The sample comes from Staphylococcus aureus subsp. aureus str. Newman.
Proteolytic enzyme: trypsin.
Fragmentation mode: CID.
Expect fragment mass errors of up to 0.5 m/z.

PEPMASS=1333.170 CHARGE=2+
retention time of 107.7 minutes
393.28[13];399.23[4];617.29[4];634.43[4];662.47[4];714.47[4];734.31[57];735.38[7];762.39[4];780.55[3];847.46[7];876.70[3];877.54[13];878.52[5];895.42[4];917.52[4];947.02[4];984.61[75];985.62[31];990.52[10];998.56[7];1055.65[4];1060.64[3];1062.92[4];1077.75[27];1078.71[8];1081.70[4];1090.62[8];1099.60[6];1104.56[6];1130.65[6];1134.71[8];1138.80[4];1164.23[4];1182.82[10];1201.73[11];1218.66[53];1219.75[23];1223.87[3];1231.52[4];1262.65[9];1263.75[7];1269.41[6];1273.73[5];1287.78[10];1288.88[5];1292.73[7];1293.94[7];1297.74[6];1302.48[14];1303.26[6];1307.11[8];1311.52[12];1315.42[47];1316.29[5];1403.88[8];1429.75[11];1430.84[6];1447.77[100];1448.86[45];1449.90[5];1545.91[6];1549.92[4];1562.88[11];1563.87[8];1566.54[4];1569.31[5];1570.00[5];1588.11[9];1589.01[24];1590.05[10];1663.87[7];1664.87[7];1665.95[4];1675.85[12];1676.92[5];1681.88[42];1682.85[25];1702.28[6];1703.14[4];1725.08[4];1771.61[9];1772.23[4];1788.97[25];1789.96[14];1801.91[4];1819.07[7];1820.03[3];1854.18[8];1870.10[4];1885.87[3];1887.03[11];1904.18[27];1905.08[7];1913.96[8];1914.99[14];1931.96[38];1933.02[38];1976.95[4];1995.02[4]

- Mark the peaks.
  393.28 y3; 734.31 y6; 847.46 y7; 984.61 y8; 1099.60 y9; 1262.65 y10; 1447.77 y12; 1562.88 y13; 1675.85 y14; 1788.97 y15; 1182.82 y20^2; 634.43 b6; 762.39 b7; 877.54 b8; 990.52 b9; 1218.66 b11; 1403.88 b13; 1681.88 b15; 1819.07 b16; 1931.96 b17; 1429.75 y12-H2O; 1885.87 y16-H2O; 1887.03 y16-NH3; 617.29 b6-NH3; 1201.73 b11-NH3; 1549.92 b14-NH3; 1663.87 b15-H2O; 1801.91 b16-NH3; 1913.96 b17-H2O; 1914.99 b17-NH3; 735.38 y6 13C; 878.52 b8 13C; 985.62 y8 13C; 1219.75 b11 13C; 1263.75 y10 13C; 1430.84 y12-H2O 13C; 1448.86 y12 13C; 1563.87 y13 13C; 1676.92 y14 13C; 1682.85 b15 13C; 1789.96 y15 13C; 1820.03 b16 13C; 1933.02 b17 13C

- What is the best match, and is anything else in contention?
  TTVANFKDILDGKYDHIPEDAFR - near certain

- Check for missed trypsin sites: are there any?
  Yes, 2; the enzyme did not cut after K7 and K13.

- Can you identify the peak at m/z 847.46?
  m/z 847.46 = y7; the last 7 residues (IPEDAFR), charge 1+.